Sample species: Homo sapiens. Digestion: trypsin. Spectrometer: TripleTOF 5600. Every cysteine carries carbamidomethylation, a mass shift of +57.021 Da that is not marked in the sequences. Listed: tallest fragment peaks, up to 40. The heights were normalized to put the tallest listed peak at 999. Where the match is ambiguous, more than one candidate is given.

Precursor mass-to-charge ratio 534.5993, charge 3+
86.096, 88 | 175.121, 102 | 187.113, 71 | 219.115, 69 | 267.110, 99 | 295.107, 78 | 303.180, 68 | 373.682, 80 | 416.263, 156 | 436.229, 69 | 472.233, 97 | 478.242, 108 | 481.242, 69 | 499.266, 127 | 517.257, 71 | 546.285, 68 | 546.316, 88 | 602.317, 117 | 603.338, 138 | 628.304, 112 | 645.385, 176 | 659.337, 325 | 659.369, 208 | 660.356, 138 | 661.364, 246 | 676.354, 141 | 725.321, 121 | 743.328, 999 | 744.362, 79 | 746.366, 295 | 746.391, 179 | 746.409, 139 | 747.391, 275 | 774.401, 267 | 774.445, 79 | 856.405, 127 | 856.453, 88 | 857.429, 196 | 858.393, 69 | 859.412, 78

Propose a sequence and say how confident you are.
{"ERNVEDLSGGELQR": 0.99}

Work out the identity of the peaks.
L/I immonium (86.096); y1 (175.121); y2 (303.180); y3 (416.263); b8(2+) (472.233); b4 (499.266); y5 (602.317); b5 (628.304); y6 (659.337); b6-18 (725.321); b6 (743.328); y7 (746.391); b7 (856.405)

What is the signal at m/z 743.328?
The annotation at m/z 743.328 is b6, which stands for the first 6 residues (ERNVED), charge 1+.

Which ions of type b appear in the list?
b4, b5, b6, b7 and b8.

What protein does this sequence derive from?
ATP-binding cassette sub-family E member 1 (ABCE1, P61221), residues 211 to 224.

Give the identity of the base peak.
The annotation at m/z 743.328 is b6, which stands for the first 6 residues (ERNVED), charge 1+.